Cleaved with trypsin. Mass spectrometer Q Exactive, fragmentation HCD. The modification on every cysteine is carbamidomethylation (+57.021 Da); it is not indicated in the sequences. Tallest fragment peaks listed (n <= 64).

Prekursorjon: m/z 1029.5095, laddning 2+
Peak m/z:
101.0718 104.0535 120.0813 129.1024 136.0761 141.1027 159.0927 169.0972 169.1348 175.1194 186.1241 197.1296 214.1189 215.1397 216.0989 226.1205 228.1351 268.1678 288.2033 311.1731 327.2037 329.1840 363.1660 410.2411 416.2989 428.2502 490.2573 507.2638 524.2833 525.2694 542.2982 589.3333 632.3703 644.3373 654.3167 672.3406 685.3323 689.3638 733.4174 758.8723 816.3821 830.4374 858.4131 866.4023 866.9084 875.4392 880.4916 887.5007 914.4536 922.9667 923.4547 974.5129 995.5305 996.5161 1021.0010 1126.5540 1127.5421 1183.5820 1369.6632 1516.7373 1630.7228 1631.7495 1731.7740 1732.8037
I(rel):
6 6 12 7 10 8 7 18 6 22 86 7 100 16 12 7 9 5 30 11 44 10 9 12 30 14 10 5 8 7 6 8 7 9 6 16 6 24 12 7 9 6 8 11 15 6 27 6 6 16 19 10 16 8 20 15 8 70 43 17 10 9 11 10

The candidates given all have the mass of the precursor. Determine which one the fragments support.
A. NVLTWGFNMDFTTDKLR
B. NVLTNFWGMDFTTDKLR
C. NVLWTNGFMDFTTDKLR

Pick B, NVLTNFWGMDFTTDKLR.

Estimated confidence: 99%
Fragment ions: Imm-M (104.05) | Imm-F (120.08) | Imm-W (159.09) | y1 (175.12) | a2 (186.12) | internal LT-H2O (197.13) | b2 (214.12) | internal LT (215.14) | internal TN (216.10) | y2 (288.20) | internal LTN-H2O (311.17) | b3 (327.20) | internal LTN (329.18) | internal TNF (363.17) | b4-H2O (410.24) | y3 (416.30) | b4 (428.25) | b5-H2O (524.28) | b5-NH3 (525.27) | b5 (542.30) | y5 (632.37) | b6-NH3 (672.34) | y11 2+ (685.33) | b6 (689.36) | y6 (733.42) | y12 2+ (758.87) | b7-NH3 (858.41) | y14 2+ (866.40) | y14 2+ isotope (866.91) | b7 (875.44) | y7 (880.49) | b8-H2O (914.45) | y15 2+ (922.97) | y8 (995.53) | precursor-NH3 2+ (1021.00) | y9 (1126.55) | y10 (1183.58) | y11 (1369.66) | y12 (1516.74)